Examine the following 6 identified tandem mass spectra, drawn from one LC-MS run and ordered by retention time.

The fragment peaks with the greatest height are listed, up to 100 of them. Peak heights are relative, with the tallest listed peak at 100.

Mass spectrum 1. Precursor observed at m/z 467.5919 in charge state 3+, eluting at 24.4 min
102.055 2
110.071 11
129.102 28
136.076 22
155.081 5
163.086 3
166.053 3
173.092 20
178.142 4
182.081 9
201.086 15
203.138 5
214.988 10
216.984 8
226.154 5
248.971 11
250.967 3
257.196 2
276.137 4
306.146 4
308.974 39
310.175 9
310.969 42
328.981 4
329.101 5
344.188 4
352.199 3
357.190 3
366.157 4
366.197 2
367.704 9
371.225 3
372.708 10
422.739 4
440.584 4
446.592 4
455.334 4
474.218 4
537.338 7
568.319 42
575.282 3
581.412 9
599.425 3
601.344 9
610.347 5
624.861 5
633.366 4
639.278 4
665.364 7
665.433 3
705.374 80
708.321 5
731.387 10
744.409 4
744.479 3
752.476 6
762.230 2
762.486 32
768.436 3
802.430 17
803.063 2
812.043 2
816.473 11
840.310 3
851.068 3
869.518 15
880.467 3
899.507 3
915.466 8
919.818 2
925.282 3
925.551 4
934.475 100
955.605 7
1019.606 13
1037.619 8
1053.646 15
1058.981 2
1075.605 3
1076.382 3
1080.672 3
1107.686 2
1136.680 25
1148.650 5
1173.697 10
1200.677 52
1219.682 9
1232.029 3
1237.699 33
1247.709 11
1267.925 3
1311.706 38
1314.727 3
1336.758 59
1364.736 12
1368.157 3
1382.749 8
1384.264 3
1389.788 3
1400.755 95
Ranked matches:
- AEM(ox)KYPKVKKY [0.99]
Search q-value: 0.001
Taxon: Homo sapiens
Fragment ions: 182.081 is y1 | 310.175 is y2 | 537.338 is y4 | 665.433 is y5 | 762.486 is y6 | 925.551 is y7 | 1053.646 is y8 | 1200.677 is y9 | 665.364 is y10^2 | 201.086 is b2 | 639.278 is b5 | 1219.682 is b10 | 610.347 is b10^2 | 1136.680 is y9-CH4SO | 1311.706 is y10-H2O | 633.366 is y10-CH4SO^2 | 575.282 is b5-CH4SO | 601.344 is b10-H2O^2 | 173.092 is a2 | 1400.755 is parent | 581.412 is internal PKVKK | 102.055 is Imm-E | 136.076 is Imm-Y

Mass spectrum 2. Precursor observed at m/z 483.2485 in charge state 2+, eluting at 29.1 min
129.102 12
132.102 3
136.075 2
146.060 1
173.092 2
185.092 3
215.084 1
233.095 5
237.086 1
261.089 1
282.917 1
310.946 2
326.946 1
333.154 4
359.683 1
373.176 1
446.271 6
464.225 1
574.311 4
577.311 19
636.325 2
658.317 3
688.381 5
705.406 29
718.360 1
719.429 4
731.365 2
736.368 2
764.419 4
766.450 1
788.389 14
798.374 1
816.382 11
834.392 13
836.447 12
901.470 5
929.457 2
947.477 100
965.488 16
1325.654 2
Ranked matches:
- EMKMRSAL [0.99]
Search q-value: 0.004
Taxon: Homo sapiens
Fragment ions: 132.102 is y1 | 446.271 is y4 | 577.311 is y5 | 705.406 is y6 | 836.447 is y7 | 261.089 is b2 | 834.392 is b7 | 688.381 is y6-NH3 | 658.317 is b5-H2O | 373.176 is b6-H2O^2 | 816.382 is b7-H2O | 233.095 is a2 | 965.488 is parent

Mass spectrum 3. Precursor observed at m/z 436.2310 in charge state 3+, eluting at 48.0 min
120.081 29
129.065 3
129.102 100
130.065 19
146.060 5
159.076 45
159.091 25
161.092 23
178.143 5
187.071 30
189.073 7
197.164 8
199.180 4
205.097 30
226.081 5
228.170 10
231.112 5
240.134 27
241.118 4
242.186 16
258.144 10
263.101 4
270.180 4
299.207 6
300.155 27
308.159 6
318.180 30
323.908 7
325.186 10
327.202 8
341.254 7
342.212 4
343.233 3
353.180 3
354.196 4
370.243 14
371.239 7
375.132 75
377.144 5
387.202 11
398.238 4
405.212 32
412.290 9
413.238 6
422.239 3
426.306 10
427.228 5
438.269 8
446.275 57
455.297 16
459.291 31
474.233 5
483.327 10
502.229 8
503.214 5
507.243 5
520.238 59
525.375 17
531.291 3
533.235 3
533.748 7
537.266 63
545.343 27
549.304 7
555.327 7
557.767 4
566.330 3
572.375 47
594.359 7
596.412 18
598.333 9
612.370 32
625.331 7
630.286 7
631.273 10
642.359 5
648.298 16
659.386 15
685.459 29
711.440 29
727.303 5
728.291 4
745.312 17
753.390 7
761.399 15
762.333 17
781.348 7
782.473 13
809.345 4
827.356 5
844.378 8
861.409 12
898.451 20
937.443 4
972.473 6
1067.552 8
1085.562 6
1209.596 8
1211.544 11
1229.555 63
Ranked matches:
- KEFDQNVKLW [0.99]
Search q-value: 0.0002
Taxon: Homo sapiens
Fragment ions: 205.097 is y1 | 318.180 is y2 | 446.275 is y3 | 545.343 is y4 | 659.386 is y5 | 258.144 is b2 | 405.212 is b3 | 520.238 is b4 | 648.298 is b5 | 762.333 is b6 | 861.409 is b7 | 642.359 is y5-NH3 | 240.134 is b2-H2O | 241.118 is b2-NH3 | 387.202 is b3-H2O | 502.229 is b4-H2O | 503.214 is b4-NH3 | 630.286 is b5-H2O | 631.273 is b5-NH3 | 745.312 is b6-NH3 | 844.378 is b7-NH3 | 972.473 is b8-NH3 | 1085.562 is b9-NH3 | 341.254 is internal VKL | 342.212 is internal NVK | 455.297 is internal NVKL | 120.081 is Imm-F | 159.091 is Imm-W

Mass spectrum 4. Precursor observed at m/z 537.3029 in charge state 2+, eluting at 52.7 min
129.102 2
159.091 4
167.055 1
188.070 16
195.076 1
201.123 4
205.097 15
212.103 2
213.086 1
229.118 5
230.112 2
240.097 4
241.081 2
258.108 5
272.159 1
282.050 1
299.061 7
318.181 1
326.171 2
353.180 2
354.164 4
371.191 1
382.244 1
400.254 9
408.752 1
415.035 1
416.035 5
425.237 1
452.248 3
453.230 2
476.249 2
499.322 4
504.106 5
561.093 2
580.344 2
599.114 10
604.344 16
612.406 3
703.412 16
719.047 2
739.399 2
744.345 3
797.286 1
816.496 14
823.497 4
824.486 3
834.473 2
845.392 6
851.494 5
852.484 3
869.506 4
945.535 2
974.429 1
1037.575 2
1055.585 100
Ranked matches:
- QEIVKTGLW [0.99]
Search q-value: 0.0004
Taxon: Homo sapiens
Fragment ions: 205.097 is y1 | 318.181 is y2 | 476.249 is y4 | 604.344 is y5 | 703.412 is y6 | 816.496 is y7 | 408.752 is y7^2 | 945.535 is y8 | 258.108 is b2 | 371.191 is b3 | 869.506 is b8 | 240.097 is b2-H2O | 241.081 is b2-NH3 | 353.180 is b3-H2O | 354.164 is b3-NH3 | 452.248 is b4-H2O | 453.230 is b4-NH3 | 580.344 is b5-H2O | 739.399 is b7-NH3 | 851.494 is b8-H2O | 852.484 is b8-NH3 | 230.112 is a2 | 272.159 is internal TGL | 400.254 is internal KTGL | 159.091 is Imm-W

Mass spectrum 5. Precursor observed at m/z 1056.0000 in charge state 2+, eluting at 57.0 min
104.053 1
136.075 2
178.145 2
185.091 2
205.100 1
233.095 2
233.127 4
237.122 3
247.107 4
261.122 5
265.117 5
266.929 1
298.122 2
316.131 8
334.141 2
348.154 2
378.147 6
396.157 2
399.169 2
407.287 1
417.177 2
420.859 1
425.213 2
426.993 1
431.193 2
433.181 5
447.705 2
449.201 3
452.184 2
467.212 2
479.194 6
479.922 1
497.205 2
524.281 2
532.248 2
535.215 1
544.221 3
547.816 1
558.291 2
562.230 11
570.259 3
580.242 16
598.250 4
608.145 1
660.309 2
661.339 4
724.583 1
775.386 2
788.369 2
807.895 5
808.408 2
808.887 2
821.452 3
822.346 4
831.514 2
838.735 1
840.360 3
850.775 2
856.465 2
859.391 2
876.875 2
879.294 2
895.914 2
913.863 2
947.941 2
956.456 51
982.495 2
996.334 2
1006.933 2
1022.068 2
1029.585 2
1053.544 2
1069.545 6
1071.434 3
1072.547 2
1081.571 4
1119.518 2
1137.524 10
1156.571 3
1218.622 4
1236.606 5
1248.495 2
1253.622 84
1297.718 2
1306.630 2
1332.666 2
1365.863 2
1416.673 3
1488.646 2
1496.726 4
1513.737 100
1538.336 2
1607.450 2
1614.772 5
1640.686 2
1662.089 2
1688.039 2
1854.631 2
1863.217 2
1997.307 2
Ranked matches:
- YTMTTPYPSLPAQQVHNY [0.99]
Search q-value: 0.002
Taxon: Homo sapiens
Fragment ions: 433.181 is y3 | 532.248 is y4 | 660.309 is y5 | 788.369 is y6 | 859.391 is y7 | 956.456 is y8 | 1069.545 is y9 | 1156.571 is y10 | 1253.622 is y11 | 1416.673 is y12 | 1513.737 is y13 | 1614.772 is y14 | 807.895 is y14^2 | 265.117 is b2 | 396.157 is b3 | 497.205 is b4 | 598.250 is b5 | 1236.606 is y11-NH3 | 1496.726 is y13-NH3 | 247.107 is b2-H2O | 378.147 is b3-H2O | 479.194 is b4-H2O | 580.242 is b5-H2O | 840.360 is b7-H2O | 1137.524 is b10-H2O | 237.122 is a2 | 570.259 is a5 | 185.091 is internal PS | 205.100 is internal TM-CO | 233.095 is internal TM | 233.127 is internal PY-CO | 261.122 is internal PY | 316.131 is internal TMT-H2O | 334.141 is internal TMT | 348.154 is internal YPS | 425.213 is internal PAQQ | 431.193 is internal MTTP | 524.281 is internal PAQQV | 558.291 is internal PYPSL | 661.339 is internal PAQQVH | 104.053 is Imm-M | 136.075 is Imm-Y

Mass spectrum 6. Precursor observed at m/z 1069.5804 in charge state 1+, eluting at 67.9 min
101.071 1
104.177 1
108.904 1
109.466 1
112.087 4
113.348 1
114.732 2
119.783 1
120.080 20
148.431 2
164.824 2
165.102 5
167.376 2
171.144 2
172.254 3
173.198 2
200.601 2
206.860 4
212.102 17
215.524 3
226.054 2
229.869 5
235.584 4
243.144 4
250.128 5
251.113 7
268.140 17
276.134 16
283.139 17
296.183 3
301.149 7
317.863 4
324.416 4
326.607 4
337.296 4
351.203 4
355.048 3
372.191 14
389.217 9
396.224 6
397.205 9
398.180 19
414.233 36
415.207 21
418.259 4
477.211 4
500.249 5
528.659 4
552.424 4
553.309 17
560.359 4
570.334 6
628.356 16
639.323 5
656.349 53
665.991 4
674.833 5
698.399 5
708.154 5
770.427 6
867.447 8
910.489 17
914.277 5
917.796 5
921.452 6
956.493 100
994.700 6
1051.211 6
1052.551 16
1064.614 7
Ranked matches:
- (pyro)-QLFQRPNAL [0.99]
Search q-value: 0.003
Taxon: Homo sapiens
Fragment ions: 414.233 is y4 | 570.334 is y5 | 698.399 is y6 | 372.191 is b3 | 500.249 is b4 | 656.349 is b5 | 867.447 is b7 | 396.224 is y4-H2O | 397.205 is y4-NH3 | 553.309 is y5-NH3 | 639.323 is b5-NH3 | 921.452 is b8-NH3 | 628.356 is a5 | 1052.551 is parent-NH3 | 283.139 is internal PNA | 389.217 is internal LFQ | 101.071 is Imm-Q | 112.087 is Imm-R-NH3 | 120.080 is Imm-F

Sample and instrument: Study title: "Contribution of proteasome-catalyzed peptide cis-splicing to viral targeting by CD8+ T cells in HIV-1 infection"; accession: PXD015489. The analysed material came from Homo sapiens. Sample details: strain: C8166; material: T cell line cells; treatment: HIV-1 IIIB infection; extract: HLA class I-bound peptides (W6/32 immunoprecipitation). The peptides under study were measured in the absence of a protease digestion step. These spectra were measured on Orbitrap Fusion Lumos.